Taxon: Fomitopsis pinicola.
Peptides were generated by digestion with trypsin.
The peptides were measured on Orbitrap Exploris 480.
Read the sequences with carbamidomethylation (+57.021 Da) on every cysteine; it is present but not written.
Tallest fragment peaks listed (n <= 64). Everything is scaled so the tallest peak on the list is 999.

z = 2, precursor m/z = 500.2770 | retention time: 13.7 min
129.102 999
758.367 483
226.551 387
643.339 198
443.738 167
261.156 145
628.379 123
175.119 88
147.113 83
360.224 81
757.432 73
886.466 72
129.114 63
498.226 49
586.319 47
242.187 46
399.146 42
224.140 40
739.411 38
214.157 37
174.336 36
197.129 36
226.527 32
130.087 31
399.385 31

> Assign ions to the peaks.
y1 147.113, y3 261.156, y4 360.224, y6 586.319, y7 643.339, y8 758.367, y9 886.466, y9^2 443.738, b2 242.187, y1-H2O 129.102, y1-NH3 130.087

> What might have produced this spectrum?
* LKDGPEVGGK (secure, 99%)